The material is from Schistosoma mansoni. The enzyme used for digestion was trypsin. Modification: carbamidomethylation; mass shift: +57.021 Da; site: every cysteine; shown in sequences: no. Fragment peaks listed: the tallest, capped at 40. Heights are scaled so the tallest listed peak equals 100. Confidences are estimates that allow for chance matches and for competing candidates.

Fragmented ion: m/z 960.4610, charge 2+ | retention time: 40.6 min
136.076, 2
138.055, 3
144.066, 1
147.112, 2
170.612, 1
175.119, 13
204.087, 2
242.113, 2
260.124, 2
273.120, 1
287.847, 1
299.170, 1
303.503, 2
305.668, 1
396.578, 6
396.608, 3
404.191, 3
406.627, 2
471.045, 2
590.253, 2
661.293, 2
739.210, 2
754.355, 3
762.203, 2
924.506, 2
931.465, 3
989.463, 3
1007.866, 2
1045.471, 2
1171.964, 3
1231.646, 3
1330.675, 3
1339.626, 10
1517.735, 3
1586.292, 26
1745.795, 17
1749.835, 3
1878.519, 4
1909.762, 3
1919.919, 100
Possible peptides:
1) ALNAFREESQLAGENDR	90%
Theoretical neutral mass: 1918.9133 Da; Mass error: -3.1 ppm; Matched intensity: 59%; Backbone bonds with an ion: 6 of 16; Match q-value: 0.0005; Order taken from the database: A1-N3, A4-E8, S9-L11, G13-E14, N15-D16
Peak annotations:
ion	m/z
parent	1919.919
b16	1745.795
y1	175.119
b12	1330.675
y3	404.191
y9	989.463
b8	931.465
y6	661.293
y5	590.253
b3	299.170
y2-NH3	273.120